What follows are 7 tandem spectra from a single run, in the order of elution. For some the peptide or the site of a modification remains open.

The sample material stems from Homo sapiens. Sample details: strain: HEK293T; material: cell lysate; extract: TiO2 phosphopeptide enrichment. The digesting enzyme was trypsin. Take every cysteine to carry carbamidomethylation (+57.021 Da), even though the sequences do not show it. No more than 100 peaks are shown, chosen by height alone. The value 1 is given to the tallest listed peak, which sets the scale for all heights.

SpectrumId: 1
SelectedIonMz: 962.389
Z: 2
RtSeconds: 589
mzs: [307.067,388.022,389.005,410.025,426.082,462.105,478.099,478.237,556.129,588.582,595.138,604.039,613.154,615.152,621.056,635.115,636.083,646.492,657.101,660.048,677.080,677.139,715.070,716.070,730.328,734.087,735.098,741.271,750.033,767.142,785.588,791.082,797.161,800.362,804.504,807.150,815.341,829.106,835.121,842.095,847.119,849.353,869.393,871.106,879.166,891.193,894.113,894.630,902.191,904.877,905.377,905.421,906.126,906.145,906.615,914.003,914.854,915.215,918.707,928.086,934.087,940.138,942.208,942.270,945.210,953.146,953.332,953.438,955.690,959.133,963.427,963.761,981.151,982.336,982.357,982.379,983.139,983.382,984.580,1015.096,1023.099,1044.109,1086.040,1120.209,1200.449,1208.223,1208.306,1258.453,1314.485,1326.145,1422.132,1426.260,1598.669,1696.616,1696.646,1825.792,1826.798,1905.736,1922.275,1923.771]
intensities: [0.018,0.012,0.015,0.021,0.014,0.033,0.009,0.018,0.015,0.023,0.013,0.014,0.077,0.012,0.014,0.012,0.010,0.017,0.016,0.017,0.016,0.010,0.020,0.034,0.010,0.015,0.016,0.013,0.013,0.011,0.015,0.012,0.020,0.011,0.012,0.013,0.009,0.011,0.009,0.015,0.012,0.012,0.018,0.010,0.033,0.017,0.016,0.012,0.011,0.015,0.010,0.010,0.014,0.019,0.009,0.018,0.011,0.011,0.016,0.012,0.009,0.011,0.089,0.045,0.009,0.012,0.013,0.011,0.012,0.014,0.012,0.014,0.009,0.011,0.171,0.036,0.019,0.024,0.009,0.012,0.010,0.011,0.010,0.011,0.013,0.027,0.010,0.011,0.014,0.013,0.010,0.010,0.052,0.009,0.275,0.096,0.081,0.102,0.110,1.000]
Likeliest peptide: QVPGGGGGGGSGGGGGSGGGGS[Phospho]GGGR, probability 55%
Assignments: 741.271 y9, 1200.449 y16, 1314.485 y18, 1696.646 y24, 730.328 y10-H3PO4, 982.336 y13-NH3, 1598.669 y24-H3PO4, 478.237 b6-H2O, 1923.771 prec

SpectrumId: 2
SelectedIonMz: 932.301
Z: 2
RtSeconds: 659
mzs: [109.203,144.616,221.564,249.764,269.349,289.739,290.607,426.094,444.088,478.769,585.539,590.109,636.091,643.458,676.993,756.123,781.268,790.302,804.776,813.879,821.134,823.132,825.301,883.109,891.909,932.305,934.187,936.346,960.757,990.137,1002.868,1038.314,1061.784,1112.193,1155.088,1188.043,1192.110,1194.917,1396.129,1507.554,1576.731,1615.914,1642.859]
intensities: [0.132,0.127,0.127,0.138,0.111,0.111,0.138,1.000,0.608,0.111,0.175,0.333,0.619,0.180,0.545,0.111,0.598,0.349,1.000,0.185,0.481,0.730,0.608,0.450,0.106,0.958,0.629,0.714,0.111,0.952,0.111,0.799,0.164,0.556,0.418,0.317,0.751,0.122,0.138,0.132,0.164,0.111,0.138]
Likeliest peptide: EES[Phospho]DEEEEDDEESGR, probability 55%
Assignments: 936.346 y8, 426.094 b3, 1507.554 y13-H3PO4, 932.305 prec 2+

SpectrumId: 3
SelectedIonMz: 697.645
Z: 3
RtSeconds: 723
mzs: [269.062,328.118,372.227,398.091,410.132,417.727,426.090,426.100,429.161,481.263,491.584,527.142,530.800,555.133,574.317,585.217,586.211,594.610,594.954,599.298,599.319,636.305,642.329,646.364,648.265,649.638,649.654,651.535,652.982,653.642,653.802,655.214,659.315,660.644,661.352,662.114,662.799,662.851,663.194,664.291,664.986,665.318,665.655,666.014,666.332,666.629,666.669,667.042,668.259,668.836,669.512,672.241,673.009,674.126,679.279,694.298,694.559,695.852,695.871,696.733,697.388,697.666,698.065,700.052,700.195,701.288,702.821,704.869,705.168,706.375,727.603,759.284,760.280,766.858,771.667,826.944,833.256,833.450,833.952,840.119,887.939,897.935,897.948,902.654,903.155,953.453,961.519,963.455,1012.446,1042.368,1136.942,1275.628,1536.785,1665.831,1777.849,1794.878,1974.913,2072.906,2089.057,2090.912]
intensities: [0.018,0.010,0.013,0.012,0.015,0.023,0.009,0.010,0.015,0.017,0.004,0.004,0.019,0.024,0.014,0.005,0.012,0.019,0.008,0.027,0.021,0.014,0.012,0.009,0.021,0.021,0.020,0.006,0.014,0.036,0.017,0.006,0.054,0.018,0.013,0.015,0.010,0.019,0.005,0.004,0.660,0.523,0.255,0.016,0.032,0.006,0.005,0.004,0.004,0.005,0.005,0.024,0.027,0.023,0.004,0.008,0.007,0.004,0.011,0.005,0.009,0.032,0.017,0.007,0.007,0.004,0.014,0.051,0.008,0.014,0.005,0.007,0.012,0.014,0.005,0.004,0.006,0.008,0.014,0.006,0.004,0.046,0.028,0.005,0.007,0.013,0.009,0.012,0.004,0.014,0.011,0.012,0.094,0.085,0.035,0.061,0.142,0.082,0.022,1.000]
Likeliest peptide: S[Phospho]EEEQSSSSVKKDETNVK, probability 90%
Elemental formula: C80H136N23O40P | Theoretical neutral mass: 2089.9053 Da | Bonds covered: 9 of 17
Assignments: 833.450 y7, 961.519 y8, 481.263 y8 2+, 530.800 y9 2+, 574.317 y10 2+, 661.352 y12 2+, 704.869 y13 2+, 1536.785 y14, 1665.831 y15, 1794.878 y16, 897.935 y16 2+, 426.090 b3, 555.133 b4, 695.871 y13-H2O 2+, 1777.849 y16-NH3, 953.453 y17-H2O 2+, 328.118 b3-H3PO4, 585.217 b5-H3PO4, 672.241 b6-H3PO4, 759.284 b7-H3PO4, 398.091 a3, 527.142 a4, 664.986 prec-H3PO4 3+, 2090.912 prec, 372.227 int KKD, 665.318 prec-H3PO4 3+ iso1, 665.655 prec-H3PO4 3+ iso2

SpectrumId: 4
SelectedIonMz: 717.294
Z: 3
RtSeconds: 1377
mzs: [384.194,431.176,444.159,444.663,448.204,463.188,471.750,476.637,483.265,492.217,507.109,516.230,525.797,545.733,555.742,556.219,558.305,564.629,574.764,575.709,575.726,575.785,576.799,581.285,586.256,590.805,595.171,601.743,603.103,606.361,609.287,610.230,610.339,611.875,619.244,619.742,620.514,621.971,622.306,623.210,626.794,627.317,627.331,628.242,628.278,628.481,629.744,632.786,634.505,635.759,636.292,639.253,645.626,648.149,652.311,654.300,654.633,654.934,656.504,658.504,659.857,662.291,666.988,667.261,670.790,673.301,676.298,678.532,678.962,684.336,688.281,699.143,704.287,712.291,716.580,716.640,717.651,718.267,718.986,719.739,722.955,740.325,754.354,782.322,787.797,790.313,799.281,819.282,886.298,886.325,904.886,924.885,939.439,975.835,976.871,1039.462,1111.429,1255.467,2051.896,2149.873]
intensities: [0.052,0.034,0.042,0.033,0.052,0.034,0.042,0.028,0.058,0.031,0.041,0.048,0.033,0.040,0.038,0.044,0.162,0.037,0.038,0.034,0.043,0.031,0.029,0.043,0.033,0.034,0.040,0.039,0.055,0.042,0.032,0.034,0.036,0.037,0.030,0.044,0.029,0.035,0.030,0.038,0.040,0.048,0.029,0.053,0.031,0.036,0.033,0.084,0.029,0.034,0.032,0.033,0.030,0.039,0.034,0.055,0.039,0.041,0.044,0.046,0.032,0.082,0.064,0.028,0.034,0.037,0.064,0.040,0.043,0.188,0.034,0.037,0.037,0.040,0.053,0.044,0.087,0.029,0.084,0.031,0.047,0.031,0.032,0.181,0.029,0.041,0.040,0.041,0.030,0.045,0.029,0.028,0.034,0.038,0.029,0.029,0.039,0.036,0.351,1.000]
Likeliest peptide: S[Phospho]CSIDRSPGAGSLGS[Phospho]PASQR, probability 70% / SCS[Phospho]IDRSPGAGSLGS[Phospho]PASQR, probability 15%
Assignments (first sequence): 558.305 y5, 782.322 y7, 448.204 y8 2+, 1039.462 y10, 555.742 y11 2+, 632.786 y13 2+, 676.298 y14 2+, 754.354 y15 2+, 799.281 b6, 886.325 b7, 1111.429 b10, 556.219 b10 2+, 1255.467 b12, 628.242 b12 2+, 627.317 y6-H3PO4, 684.336 y7-H3PO4, 575.726 b11-H2O 2+, 619.244 b12-H2O 2+, 704.287 b14-H2O 2+, 787.797 b15-H2O 2+, 2149.873 prec, 619.742 b12-H2O 2+ iso1

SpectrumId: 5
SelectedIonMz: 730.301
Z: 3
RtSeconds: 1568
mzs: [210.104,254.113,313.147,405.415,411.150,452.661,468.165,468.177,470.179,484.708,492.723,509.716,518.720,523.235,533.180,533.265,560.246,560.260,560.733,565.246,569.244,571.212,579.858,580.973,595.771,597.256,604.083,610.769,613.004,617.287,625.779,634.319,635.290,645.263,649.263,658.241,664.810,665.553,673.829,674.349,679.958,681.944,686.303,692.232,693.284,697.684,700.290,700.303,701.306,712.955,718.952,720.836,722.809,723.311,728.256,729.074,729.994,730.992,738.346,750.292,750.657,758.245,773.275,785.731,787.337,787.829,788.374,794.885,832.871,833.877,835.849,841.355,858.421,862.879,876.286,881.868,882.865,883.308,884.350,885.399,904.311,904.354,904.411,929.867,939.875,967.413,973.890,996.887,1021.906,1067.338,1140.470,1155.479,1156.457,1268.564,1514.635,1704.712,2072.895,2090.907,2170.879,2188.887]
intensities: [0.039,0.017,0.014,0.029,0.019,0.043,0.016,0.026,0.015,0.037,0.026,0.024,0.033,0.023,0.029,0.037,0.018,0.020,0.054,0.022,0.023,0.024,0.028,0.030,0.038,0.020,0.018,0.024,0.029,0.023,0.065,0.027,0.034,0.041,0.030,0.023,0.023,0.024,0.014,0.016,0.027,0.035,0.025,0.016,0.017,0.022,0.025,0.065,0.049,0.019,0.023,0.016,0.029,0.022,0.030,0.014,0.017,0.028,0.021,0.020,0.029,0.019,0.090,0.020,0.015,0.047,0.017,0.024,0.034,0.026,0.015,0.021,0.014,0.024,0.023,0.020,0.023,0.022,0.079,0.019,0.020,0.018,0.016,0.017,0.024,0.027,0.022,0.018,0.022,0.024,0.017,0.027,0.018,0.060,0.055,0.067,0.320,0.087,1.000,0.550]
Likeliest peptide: QPSDGMERPSSLMDSS[Phospho]QEK, probability 85% / QPSDGMERPSSLMDS[Phospho]SQEK, probability 15%
Elemental formula: C83H138N25O38PS2 | Theoretical neutral mass: 2187.8814 Da | Bonds covered: 9 of 18
Assignments (first sequence): 571.212 y4, 658.241 y5, 773.275 y6, 904.311 y7, 452.661 y7 2+, 722.809 y12 2+, 787.337 y13 2+, 1704.712 y14, 313.147 b3, 1021.906 b18 2+, 560.260 y5-H3PO4, 595.771 y11-H3PO4 2+, 673.829 y12-H3PO4 2+, 738.346 y13-H3PO4 2+, 929.867 y16-H2O 2+, 973.890 y17-NH3 2+, 411.150 b4-NH3, 468.177 b5-NH3, 728.256 b7-NH3, 884.350 b8-NH3, 1155.479 b11-NH3, 1268.564 b12-NH3, 700.303 b13-NH3 2+, 1514.635 b14-NH3, 2188.887 prec, 723.311 y12 2+ iso1

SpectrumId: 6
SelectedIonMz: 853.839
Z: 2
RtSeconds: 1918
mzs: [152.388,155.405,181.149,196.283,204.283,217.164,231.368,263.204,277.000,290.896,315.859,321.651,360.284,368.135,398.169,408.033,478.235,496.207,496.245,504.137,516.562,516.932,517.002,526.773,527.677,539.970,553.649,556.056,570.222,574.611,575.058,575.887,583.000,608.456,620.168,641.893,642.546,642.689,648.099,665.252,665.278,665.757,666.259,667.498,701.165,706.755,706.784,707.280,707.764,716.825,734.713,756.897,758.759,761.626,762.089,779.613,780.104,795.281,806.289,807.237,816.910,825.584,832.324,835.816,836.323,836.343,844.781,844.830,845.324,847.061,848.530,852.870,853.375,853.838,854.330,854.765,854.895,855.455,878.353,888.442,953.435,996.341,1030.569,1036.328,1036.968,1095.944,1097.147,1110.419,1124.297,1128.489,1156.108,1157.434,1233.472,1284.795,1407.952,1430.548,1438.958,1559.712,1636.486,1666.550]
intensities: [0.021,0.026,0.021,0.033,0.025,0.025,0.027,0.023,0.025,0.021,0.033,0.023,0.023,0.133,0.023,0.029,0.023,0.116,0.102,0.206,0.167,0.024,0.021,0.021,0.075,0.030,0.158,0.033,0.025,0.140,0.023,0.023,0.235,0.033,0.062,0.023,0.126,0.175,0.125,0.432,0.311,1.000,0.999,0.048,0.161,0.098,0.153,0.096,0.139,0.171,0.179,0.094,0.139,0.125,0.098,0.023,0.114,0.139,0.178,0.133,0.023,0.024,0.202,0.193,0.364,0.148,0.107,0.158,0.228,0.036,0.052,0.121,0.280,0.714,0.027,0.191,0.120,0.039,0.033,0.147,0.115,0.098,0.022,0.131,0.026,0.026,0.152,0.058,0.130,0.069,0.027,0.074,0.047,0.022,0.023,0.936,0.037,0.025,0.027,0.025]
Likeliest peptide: EFTPY[Phospho]DYSQSDFK, probability 50% / EFTPYDY[Phospho]SQSDFK, probability 25%
Assignments (first sequence): 496.245 y4, 665.252 y10 2+, 1430.548 y11, 996.341 b7, 478.235 y4-H2O, 706.784 y11-H2O 2+, 844.830 prec-H2O 2+, 845.324 prec-NH3 2+, 853.838 prec 2+, 707.280 y11-H2O 2+ iso1

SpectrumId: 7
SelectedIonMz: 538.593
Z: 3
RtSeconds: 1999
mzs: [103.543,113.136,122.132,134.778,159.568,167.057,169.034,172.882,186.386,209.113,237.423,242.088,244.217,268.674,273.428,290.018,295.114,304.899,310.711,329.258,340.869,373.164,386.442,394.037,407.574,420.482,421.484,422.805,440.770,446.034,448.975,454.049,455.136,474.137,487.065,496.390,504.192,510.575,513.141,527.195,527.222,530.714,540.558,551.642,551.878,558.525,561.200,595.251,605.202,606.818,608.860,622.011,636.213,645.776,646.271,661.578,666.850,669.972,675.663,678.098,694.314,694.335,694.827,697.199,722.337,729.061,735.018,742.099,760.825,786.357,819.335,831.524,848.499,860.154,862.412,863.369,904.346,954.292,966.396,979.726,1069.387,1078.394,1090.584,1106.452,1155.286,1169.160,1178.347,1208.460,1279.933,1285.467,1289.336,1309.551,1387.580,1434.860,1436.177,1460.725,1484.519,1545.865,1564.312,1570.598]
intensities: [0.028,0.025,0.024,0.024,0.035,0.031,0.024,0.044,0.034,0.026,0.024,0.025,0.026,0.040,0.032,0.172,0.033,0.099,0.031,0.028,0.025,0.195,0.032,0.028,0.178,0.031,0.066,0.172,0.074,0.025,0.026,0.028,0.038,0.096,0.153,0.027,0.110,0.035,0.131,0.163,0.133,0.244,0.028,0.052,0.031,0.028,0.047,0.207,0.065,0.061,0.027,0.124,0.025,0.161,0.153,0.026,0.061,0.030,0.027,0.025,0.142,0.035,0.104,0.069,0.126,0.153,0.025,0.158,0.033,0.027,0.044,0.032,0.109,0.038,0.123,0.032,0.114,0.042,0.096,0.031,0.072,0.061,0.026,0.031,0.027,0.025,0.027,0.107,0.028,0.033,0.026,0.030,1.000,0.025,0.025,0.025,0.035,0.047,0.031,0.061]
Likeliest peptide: IIPTLEEYQHY[Phospho]K, probability 80% / IIPTLEEY[Phospho]QHYK, probability 5%
Assignments (first sequence): 527.195 y3, 595.251 y8 2+, 645.776 y9 2+, 1387.580 y10, 694.314 y10 2+